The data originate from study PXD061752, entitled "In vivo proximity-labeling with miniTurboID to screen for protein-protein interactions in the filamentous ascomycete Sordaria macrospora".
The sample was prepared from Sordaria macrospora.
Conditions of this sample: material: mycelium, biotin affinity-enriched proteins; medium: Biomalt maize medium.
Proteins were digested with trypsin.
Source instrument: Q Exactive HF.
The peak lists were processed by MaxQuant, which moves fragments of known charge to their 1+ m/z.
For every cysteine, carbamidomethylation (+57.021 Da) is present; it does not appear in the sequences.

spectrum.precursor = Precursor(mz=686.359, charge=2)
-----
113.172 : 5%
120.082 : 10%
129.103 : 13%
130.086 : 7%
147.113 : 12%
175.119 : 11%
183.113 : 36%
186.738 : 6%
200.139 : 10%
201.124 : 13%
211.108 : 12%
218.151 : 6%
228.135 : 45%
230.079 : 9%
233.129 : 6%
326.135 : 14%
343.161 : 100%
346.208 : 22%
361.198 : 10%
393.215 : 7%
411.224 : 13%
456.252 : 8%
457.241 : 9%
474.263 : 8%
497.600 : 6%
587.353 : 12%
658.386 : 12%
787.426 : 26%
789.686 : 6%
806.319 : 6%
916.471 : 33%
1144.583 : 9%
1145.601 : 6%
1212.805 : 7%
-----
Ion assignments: y1 at 147.11; y2 at 218.15; y3 at 346.21; y4 at 474.26; y5 at 587.35; y6 at 658.39; y7 at 787.43; y8 at 916.47; y10 at 1144.58; b2 at 228.14; b3 at 343.16; b4 at 456.25; y1-H2O at 129.10; y1-NH3 at 130.09; y2-NH3 at 201.12; y4-NH3 at 457.24; b2-NH3 at 211.11; b3-NH3 at 326.14; a2 at 200.14; int(ND) at 230.08
Candidates, best first:
* LNDLEEALQQAK, 0.99
PTMs: none
Elemental formula: C58H98N16O22
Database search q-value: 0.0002
Organism: Homo sapiens
Residues whose order the peaks leave open: L1-N2